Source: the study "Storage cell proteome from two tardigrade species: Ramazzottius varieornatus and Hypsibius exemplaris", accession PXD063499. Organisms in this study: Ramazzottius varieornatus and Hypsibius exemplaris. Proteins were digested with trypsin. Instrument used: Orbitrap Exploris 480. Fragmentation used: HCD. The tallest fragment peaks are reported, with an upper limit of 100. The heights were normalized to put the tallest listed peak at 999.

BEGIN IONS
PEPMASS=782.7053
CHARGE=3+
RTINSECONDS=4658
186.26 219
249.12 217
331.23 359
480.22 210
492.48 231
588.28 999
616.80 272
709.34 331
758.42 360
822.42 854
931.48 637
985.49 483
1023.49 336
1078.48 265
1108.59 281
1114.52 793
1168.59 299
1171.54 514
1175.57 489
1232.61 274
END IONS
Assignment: YRM[Oxidation]ELLYEGPM[Oxidation]DDEAAVAIK (prob. 90%)
Mods: oxidation on M3 and oxidation on M11
Elemental formula: C102H160N24O35S2
Monoisotopic mass: 2345.0919 Da
Mass error: +0.9 ppm
Cleavages seen: 7 of 19
Ion assignments:
mz,ion
331.23,y3
588.28,y11^2+
616.80,y12^2+
709.34,b5
758.42,b6-CH4SO
822.42,b6
931.48,y9
985.49,b7
1114.52,b8
1168.59,y12-CH4SO
1171.54,b9
1175.57,y11
1232.61,y12